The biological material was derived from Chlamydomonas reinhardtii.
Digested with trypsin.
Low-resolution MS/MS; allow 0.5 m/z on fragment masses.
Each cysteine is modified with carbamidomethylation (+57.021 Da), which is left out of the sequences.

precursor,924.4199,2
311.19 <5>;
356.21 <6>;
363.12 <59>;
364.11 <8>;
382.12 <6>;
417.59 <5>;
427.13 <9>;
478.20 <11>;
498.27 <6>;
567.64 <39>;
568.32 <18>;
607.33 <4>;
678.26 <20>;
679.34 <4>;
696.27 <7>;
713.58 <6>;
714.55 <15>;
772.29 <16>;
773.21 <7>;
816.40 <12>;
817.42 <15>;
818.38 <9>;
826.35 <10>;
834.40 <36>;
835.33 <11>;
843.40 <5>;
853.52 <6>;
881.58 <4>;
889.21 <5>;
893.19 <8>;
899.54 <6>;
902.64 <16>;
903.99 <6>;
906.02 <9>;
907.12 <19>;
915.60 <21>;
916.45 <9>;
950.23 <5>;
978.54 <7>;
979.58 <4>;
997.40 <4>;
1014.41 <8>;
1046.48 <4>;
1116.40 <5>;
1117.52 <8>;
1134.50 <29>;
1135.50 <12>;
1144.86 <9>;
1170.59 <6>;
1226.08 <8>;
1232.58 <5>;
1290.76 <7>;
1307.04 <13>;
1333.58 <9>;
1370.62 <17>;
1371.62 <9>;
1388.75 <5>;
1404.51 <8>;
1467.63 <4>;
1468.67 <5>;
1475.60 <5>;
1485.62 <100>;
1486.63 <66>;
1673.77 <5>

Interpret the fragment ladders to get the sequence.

The precursor has m/z 924.4199 and charge 2+, which gives a neutral mass of 1846.825 Da.

y series | from C-terminus | start H2O + H+ (19.018):
y 363.12: +344.10 = a stretch that the mass alone does not identify
y 478.20: +115.08 = D
y 607.33: +129.13 = E
y 678.26: +70.93 = A
y 834.40: +156.14 = R
y 1134.50: +300.10 = possibly H + Y, or N + W
Gap between the last y ion and the whole peptide (MH+): 713.33 = a stretch that the mass alone does not identify

The b series is read from the N-terminus and starts from a proton (1.007):
b 356.21: +355.20 = a stretch that the mass alone does not identify
b 427.13: +70.92 = A
b 498.27: +71.14 = A
b 899.54: +401.27 = a stretch that the mass alone does not identify
b 1014.41: +114.87 = D
b 1170.59: +156.18 = R
b 1370.62: +200.03 = possibly A + E, or L/I + S, or T + V
b 1485.62: +115.00 = D
b 1673.77: +188.15 = possibly G + M, or S + T
Taking water and the last b ion from MH+ leaves 156.05 = R

Given the precursor mass, the b ion at 498.27 and the y ion at 1134.50 break bonds that are 216.07 apart: possibly D + T, or E + S
Given the precursor mass, the b ion at 899.54 and the y ion at 1134.50 break bonds that are 185.20 apart: possibly A + N, or G + K/Q

Sequence with mass gaps: {355.20}AA{216.07}{185.20}DRAED{188.15}R.

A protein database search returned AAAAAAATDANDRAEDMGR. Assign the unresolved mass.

Gap 355.20 -> AAAAA (355.186)
Gap 216.07 -> TD (216.075)
Gap 185.20 -> AN (185.080)
Gap 188.15 -> MG (188.062)
Its calculated mass is 1846.823 Da, and the precursor gives 1846.825.

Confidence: firm
Identified fragments: b5 356.21; y3 363.12; y3 iso1 364.11; b6 427.13; y4 478.20; b7 498.27; y10^2+ 567.64; y5 607.33; y6 678.26; y6 iso1 679.34; b9-18 696.27; y7-18 816.40; y7-17 817.42; y7-17 iso1 818.38; y7 834.40; y7 iso1 835.33; y17^2+ 853.52; b11 899.54; prec-18^2+ 915.60; b12-17 997.40; b12 1014.41; y9-17 1046.48; y10-18 1116.40; y10-17 1117.52; y10 1134.50; y10 iso1 1135.50; b13 1170.59; y11-17 1232.58; y12-17 1333.58; b15 1370.62; b15 iso1 1371.62; y13-17 1404.51; b16-18 1467.63; b16-17 1468.67; y14-17 1475.60; b16 1485.62; b16 iso1 1486.63; b18 1673.77